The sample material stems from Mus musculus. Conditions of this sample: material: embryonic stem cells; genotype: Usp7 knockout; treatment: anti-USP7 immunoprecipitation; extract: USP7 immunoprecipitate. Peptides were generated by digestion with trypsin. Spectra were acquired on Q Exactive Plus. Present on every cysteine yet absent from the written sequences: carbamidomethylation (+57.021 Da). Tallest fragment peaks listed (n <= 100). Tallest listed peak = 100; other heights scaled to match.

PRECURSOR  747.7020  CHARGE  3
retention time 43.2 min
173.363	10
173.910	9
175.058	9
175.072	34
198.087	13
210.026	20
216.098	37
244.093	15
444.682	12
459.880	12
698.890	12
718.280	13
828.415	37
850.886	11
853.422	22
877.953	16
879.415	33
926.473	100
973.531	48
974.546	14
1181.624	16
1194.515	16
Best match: SSSQPVTCNVAHPATNTKVDK [highly likely, 90%]
Chemical formula: C92H153N29O34S | Calculated mass: 2240.0855 Da | Precursor error: -0.6 ppm | Intensity explained: 62% | Backbone bonds with an ion: 6 of 20 | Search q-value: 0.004 | Termini: one end was not made by the enzyme | Order not fixed by the main ion series: S3-Q4, T7-V10, A11-H12, P13-K21
Matched peaks:
| m/z | ion |
|---|---|
| 175.072 | b2+ |
| 198.087 | int(SQ-H2O) |
| 216.098 | int(SQ) |
| 244.093 | b3-H2O+ |
| 828.415 | y15++ |
| 877.953 | y16++ |
| 926.473 | y17++ |
| 973.531 | y9+ |
| 1181.624 | y11+ |